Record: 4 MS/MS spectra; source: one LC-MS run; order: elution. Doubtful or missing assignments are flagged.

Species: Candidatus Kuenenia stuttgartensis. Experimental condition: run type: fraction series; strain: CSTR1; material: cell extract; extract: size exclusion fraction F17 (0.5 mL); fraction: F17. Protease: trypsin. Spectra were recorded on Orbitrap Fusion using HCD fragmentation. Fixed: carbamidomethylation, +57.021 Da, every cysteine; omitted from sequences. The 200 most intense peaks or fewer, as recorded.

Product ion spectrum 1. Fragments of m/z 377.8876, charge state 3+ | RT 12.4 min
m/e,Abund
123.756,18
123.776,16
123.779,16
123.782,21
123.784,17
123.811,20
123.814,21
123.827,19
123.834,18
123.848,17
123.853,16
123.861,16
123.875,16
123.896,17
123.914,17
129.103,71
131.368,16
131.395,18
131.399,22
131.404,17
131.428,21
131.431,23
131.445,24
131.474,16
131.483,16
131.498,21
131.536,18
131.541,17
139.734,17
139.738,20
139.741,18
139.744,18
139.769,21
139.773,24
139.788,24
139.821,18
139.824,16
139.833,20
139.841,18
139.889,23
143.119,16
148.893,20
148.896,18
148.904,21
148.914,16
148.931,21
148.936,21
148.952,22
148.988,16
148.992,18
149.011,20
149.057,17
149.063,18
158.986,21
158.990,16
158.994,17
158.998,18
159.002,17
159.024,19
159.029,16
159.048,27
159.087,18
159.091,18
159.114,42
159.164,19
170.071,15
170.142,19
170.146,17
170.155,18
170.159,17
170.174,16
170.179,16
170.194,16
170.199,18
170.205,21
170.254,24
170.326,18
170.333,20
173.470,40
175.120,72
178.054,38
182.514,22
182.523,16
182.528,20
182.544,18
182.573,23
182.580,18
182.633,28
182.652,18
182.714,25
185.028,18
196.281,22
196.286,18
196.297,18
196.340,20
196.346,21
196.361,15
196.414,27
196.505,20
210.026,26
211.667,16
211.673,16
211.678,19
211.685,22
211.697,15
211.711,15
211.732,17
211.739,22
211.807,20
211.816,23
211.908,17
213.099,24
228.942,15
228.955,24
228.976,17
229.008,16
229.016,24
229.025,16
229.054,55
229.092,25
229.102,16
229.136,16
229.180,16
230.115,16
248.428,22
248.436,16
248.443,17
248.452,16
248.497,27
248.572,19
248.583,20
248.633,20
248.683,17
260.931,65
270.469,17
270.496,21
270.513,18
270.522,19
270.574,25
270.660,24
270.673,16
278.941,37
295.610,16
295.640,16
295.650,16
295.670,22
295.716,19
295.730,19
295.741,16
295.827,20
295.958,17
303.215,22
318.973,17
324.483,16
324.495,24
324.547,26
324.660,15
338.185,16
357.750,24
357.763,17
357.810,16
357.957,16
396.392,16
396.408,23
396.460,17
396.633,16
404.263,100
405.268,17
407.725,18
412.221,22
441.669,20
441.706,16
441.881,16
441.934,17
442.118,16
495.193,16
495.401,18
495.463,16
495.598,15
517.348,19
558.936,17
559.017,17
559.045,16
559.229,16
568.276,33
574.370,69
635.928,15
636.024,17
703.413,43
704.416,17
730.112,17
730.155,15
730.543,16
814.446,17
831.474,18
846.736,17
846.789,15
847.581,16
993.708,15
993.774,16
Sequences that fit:
#1 KATQEGITKR: 0.99
Chemical formula: C47H86N16O16
Backbone bonds with an ion: 7 of 9
Species: Kuenenia stuttgartiensis
Neutral mass: 1130.641 Da
Assigned peaks:
ion	m/z
y1	175.120
y2	303.215
y3	404.263
y3 isotope	405.268
y7-NH3++	407.725
b4-NH3	412.221
y4	517.348
y5	574.370
y6	703.413
y6 isotope	704.416
y7-NH3	814.446
y7	831.474

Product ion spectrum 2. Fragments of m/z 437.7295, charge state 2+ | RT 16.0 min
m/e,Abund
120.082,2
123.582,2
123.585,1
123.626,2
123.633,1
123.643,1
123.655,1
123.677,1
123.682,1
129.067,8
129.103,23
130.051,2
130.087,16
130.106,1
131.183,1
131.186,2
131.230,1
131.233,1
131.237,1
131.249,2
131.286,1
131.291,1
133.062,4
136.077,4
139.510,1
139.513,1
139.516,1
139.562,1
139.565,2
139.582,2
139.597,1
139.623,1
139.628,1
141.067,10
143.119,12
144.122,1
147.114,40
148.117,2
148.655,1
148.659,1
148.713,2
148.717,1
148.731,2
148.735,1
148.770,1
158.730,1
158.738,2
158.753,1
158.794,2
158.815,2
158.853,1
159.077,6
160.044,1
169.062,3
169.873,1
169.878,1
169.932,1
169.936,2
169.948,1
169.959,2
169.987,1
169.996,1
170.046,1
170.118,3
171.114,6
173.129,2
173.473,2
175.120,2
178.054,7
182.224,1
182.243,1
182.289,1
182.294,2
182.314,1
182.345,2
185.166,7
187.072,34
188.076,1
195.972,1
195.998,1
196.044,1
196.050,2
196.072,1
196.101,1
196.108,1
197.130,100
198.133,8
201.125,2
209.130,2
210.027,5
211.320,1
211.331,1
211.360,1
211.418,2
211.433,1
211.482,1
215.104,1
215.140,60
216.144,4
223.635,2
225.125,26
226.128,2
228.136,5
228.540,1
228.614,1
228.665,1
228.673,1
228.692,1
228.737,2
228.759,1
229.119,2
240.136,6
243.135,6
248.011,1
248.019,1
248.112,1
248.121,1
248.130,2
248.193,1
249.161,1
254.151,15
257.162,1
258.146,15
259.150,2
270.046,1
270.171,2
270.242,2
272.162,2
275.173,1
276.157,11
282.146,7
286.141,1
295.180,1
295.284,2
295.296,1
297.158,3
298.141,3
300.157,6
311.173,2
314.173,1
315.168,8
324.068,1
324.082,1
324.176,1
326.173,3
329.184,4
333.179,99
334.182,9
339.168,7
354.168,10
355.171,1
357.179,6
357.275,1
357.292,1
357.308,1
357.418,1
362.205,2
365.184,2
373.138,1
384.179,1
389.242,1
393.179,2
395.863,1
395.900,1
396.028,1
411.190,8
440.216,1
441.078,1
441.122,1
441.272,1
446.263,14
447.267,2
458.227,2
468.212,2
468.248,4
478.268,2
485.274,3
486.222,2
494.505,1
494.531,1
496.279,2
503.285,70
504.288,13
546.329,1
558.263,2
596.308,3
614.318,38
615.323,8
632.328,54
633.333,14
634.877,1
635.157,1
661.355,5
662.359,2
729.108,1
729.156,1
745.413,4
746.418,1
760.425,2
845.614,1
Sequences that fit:
#1 ELEGIGEK: 0.99
Chemical formula: C37H63N9O15
Backbone bonds with an ion: 7 of 7
Neutral mass: 873.444 Da
Assigned peaks:
ion	m/z
y1-H2O	129.103
y1-NH3	130.087
y1-H2O isotope	130.106
GI-CO internal	143.119
GI-CO internal isotope	144.122
y1	147.114
y1 isotope	148.117
EG-CO internal	159.077
EG-H2O internal	169.062
GI internal	171.114
EG internal	187.072
EG internal isotope	188.076
a2	215.140
a2 isotope	216.144
y4++	223.635
b2-H2O	225.125
b2-H2O isotope	226.128
GIG internal	228.136
b2	243.135
y2-H2O	258.146
y2-H2O isotope	259.150
y2	276.157
LEG-H2O internal	282.146
LEG internal	300.157
y3-H2O	315.168
y3	333.179
y3 isotope	334.182
b3-H2O	354.168
b3-H2O isotope	355.171
EGIG internal	357.179
b4-H2O	411.190
y4	446.263
y4 isotope	447.267
y5-H2O	485.274
y5	503.285
y5 isotope	504.288
y6-H2O	614.318
y6-H2O isotope	615.323
y6	632.328
y6 isotope	633.333
y7	745.413
y7 isotope	746.418

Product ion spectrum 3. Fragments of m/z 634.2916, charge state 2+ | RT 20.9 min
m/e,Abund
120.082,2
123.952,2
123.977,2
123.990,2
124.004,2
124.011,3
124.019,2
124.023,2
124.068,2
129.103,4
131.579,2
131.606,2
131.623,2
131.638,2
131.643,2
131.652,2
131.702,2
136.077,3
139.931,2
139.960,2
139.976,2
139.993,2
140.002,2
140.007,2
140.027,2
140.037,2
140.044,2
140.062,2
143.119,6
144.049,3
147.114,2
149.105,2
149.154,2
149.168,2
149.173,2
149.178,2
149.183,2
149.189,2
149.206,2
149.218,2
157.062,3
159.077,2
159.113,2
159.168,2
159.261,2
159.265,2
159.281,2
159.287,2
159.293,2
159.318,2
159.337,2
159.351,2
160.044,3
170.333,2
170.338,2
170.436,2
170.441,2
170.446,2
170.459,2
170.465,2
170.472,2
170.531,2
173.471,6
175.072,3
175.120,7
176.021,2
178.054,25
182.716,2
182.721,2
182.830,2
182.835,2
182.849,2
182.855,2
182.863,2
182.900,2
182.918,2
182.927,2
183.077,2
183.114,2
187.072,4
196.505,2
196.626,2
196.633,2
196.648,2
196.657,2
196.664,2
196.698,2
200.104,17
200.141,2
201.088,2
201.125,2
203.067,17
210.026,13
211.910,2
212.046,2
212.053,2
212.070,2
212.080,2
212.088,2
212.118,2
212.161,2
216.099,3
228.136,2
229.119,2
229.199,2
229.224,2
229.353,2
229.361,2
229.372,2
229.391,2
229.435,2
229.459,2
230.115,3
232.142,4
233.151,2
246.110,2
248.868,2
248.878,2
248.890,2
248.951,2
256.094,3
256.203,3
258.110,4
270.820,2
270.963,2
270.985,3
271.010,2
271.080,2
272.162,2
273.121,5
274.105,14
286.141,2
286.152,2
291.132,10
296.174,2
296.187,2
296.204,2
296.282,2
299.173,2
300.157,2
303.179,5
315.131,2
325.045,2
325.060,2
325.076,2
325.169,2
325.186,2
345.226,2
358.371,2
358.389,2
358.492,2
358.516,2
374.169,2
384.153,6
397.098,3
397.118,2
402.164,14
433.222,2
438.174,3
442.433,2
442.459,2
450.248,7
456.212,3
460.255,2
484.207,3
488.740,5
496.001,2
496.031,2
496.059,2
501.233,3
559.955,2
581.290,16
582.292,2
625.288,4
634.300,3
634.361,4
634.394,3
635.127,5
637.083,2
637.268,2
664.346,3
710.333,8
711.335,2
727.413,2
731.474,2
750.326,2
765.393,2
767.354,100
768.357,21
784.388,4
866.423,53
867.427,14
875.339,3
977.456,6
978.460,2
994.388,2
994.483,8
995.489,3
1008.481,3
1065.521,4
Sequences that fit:
#1 QMENTGFDIGR: 0.75
#2 other: 0.25
Neutral mass: 1266.569 Da
Assigned peaks:
ion	m/z
imm. F	120.082
y1	175.120
y2	232.142
y3	345.226
y4	460.255
precursor-H2O++	625.288
y6	664.346
y7	765.393
y9	1008.481

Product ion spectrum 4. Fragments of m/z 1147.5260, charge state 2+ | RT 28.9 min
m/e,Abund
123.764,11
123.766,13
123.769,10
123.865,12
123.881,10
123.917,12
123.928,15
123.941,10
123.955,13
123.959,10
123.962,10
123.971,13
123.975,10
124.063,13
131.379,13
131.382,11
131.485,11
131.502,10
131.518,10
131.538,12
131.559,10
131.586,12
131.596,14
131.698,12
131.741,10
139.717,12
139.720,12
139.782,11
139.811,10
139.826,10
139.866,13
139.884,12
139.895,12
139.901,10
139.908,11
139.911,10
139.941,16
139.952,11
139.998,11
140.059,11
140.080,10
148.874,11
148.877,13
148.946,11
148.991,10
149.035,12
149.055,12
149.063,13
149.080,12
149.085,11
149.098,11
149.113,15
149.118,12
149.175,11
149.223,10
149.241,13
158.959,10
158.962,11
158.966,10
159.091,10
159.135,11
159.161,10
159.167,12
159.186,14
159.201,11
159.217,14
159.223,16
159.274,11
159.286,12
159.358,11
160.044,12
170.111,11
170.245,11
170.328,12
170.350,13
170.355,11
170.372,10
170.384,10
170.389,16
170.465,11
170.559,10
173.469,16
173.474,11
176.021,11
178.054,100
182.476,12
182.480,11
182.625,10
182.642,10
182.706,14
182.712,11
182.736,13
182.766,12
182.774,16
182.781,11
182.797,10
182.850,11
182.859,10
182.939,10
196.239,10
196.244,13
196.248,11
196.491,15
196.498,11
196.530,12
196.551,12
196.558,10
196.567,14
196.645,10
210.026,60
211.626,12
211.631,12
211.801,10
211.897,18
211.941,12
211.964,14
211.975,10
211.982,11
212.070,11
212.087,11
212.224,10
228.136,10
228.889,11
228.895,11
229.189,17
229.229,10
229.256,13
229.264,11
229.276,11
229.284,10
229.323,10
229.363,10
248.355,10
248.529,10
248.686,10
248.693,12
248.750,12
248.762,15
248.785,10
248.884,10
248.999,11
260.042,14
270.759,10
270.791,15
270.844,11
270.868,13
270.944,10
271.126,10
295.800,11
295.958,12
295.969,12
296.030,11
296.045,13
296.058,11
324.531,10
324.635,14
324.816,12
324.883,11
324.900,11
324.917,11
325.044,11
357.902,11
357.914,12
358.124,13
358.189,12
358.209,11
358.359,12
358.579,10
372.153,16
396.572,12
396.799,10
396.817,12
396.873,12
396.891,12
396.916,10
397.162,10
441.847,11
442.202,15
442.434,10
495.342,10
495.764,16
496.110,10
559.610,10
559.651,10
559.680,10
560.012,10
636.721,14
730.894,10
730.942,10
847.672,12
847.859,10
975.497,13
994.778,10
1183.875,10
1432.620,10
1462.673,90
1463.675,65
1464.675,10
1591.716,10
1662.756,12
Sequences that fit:
#1 INEQFAEPMSGDEMNALIER: 0.55
#2 other: 0.45
Neutral mass: 2293.037 Da
Assigned peaks:
ion	m/z
b2	228.136
y8	975.497
y13	1462.673
y13 isotope	1463.675
y13 2nd isotope	1464.675
y14	1591.716
y15	1662.756